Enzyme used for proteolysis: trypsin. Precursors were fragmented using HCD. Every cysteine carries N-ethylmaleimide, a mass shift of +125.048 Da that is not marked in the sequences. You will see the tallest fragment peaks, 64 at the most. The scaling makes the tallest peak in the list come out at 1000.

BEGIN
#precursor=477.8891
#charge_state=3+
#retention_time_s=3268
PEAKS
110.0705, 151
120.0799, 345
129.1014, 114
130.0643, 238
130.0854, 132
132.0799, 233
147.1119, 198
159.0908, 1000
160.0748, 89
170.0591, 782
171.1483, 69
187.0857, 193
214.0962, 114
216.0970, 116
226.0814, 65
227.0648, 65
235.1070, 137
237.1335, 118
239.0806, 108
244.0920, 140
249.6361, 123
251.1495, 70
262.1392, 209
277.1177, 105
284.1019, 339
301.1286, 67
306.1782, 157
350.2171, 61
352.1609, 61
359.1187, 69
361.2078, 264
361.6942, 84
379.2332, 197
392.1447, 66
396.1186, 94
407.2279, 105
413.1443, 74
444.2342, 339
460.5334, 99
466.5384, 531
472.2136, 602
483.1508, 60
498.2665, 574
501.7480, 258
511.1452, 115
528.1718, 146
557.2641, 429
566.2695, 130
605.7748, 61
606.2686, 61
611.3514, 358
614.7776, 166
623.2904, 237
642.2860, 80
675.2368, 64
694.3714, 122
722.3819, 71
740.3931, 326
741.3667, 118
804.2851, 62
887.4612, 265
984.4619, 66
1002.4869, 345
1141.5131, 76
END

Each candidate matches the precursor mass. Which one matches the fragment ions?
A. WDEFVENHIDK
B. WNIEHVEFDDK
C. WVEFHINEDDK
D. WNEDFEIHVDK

Answer: D (WNEDFEIHVDK). A count of matched b and y ions gives 3 for A, 5 for B, 3 for C and 15 for D.

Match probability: 99%
Peak assignments:
* 147.1119 = y(1)
* 262.1392 = y(2)
* 361.2078 = y(3)
* 498.2665 = y(4)
* 249.6361 = y(4)++
* 611.3514 = y(5)
* 306.1782 = y(5)++
* 740.3931 = y(6)
* 887.4612 = y(7)
* 444.2342 = y(7)++
* 1002.4869 = y(8)
* 501.7480 = y(8)++
* 566.2695 = y(9)++
* 623.2904 = y(10)++
* 301.1286 = b(2)
* 129.1014 = y(1)-H2O
* 130.0854 = y(1)-NH3
* 722.3819 = y(6)-H2O
* 361.6942 = y(6)-H2O++
* 557.2641 = y(9)-H2O++
* 614.7776 = y(10)-NH3++
* 284.1019 = b(2)-NH3
* 413.1443 = b(3)-NH3
* 528.1718 = b(4)-NH3
* 675.2368 = b(5)-NH3
* 804.2851 = b(6)-NH3
* 472.2136 = parent-NH3+++
* 216.0970 = NE-CO internal
* 226.0814 = NE-H2O internal
* 237.1335 = HV internal
* 244.0920 = NE internal
* 251.1495 = IH internal
* 277.1177 = FE internal
* 350.2171 = IHV internal
* 352.1609 = HVD internal
* 359.1187 = NED internal
* 392.1447 = EDF internal
* 110.0705 = H immonium
* 120.0799 = F immonium
* 159.0908 = W immonium